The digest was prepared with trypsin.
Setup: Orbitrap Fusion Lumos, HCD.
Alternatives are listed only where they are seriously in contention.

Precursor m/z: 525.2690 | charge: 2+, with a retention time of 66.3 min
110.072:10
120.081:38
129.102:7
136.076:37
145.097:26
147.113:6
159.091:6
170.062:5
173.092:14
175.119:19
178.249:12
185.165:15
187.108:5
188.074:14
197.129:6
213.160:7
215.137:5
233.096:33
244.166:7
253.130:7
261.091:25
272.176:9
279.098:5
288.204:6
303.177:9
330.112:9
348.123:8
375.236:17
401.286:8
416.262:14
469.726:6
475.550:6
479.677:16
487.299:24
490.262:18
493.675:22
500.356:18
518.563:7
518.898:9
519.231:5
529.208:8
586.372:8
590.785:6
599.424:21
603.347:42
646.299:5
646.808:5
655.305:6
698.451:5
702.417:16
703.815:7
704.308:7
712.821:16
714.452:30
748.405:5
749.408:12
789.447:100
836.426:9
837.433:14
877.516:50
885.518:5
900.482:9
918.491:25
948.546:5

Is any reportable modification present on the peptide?
None to report.

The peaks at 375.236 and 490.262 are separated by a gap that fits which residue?
Gap of 115.026 observed, consistent with residue mass 115.027 for aspartate (D).

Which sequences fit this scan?
1) MESVLDSLR: 0.99

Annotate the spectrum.
175.119  y1
288.204  y2
375.236  y3
490.262  y4
603.347  y5
702.417  y6
789.447  y7
918.491  y8
261.091  b2
348.123  b3
900.482  y8-H2O
330.112  b3-H2O
233.096  a2
Further peaks fit a co-eluting peptide: TAYDVVLLR (2+), giving b2 173.092, y3 401.286, y4 500.356, y5 599.424, y6 714.452, y7 877.516, y8 948.546